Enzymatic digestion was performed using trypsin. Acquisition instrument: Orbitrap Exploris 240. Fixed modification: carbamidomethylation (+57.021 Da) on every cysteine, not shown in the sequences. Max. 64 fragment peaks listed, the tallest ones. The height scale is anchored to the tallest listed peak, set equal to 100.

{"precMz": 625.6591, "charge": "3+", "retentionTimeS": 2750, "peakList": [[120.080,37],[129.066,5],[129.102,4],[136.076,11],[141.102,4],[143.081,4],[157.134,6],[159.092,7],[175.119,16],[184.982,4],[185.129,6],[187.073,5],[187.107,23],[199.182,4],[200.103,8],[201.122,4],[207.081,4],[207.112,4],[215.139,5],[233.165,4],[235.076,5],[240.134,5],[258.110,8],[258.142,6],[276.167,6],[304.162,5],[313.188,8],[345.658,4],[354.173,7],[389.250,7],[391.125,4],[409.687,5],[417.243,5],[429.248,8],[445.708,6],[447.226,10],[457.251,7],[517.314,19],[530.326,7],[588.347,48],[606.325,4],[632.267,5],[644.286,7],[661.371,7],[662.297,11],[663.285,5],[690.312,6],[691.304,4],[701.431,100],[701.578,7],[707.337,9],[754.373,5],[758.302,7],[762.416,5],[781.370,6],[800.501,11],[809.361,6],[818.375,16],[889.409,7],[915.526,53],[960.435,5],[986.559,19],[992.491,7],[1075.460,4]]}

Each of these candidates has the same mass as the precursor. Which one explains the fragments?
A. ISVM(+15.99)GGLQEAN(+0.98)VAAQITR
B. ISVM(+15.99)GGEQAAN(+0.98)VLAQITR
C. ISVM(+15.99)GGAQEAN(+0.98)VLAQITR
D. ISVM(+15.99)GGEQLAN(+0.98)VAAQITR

B. How many b and y ions match? 7 for A, 16 for B, 14 for C and 9 for D.

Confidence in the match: high
Ion assignments:
y(1)	175.119
y(2)	276.167
y(3)	389.250
y(4)	517.314
y(5)	588.347
y(6)	701.431
y(7)	800.501
y(8)	915.526
y(9)	986.559
b(2)	201.122
b(4)	447.226
b(7)	690.312
b(8)	818.375
b(9)	889.409
b(10)	960.435
b(11)	1075.460
b(8)-CH4SO	754.373
AA internal	143.081
LA-CO internal	157.134
LA internal	185.129
GE internal	187.073
SV internal	187.107
QA internal	200.103
IT internal	215.139
EQ internal	258.110
LAQ internal	313.188